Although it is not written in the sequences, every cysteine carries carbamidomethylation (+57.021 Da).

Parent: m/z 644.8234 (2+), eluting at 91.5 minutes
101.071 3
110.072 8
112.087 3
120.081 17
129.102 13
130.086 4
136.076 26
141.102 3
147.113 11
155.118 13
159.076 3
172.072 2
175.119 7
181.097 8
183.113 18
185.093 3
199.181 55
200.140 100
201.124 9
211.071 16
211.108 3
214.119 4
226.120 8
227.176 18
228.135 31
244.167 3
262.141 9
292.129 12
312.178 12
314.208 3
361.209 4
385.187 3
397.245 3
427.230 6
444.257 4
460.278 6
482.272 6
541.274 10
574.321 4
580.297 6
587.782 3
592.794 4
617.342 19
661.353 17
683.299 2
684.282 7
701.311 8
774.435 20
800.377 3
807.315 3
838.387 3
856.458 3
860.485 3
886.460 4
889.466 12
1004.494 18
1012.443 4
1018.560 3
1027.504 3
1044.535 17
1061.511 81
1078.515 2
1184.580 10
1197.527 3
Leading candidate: NLGN[Deamidated]DLSNVVDK
Conf.: firm
Modifications: deamidation on N4
Chemical formula: C53H89N15O22
Precursor mass error: +1.2 ppm
Protein match: BPI fold-containing family A member 2 (BPIFA2, Q96DR5)
Location: 24-35
Neutral mass: 1287.632 Da
Fragment ions: 147.113 (y1), 262.141 (y2), 361.209 (y3), 460.278 (y4), 574.321 (y5), 661.353 (y6), 774.435 (y7), 889.466 (y8), 1004.494 (y9), 1061.511 (y10), 228.135 (b2), 1027.504 (b10), 129.102 (y1-H2O), 130.086 (y1-NH3), 211.108 (b2-NH3), 200.140 (a2), 183.113 (int LS-H2O), 201.124 (int LS), 214.119 (int NV)

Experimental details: The sample was sourced from Homo sapiens. Fragmentation was carried out by HCD.